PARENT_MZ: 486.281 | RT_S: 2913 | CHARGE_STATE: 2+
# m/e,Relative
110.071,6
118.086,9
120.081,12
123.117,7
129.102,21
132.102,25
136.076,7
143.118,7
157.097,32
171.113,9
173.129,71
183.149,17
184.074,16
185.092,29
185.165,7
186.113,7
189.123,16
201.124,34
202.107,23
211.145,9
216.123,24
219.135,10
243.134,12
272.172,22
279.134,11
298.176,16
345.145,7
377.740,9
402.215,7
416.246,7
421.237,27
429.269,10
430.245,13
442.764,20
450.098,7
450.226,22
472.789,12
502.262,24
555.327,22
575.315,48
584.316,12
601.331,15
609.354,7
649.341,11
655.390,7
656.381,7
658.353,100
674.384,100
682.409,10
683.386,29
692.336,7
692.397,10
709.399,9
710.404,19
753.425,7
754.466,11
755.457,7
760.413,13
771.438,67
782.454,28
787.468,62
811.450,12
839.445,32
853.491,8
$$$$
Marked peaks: {"y2+": 272.172, "y4+": 502.262, "y5+": 601.331, "y6+": 658.353, "y7+": 771.438, "y8++": 442.764, "b2+": 201.124, "y7-H2O+": 753.425, "a2+": 173.129}
Best candidate: SIIGVTEPR
Assignment confidence: 99%
Theoretical neutral mass: 970.5447 Da | Intensity explained: 28% | Backbone bonds with an ion: 6 of 8 | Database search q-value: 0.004 | Protein: Probable ATP-dependent RNA helicase DHX37 (DHX37, Q8IY37) | Residues: 299-307 | Protein's organism: Homo sapiens | Neutral mass: 970.547 Da | Order not fixed by the main ion series: T6-E7, P8-R9

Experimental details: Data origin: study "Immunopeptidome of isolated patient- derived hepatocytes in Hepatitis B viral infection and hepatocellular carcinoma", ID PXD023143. Sampled organism(s): Homo sapiens. Conditions of this sample: extract: HLA-I bound peptides (immunoprecipitation). The workflow contained no protease digestion step. Spectra were recorded on Orbitrap Fusion Lumos using HCD fragmentation.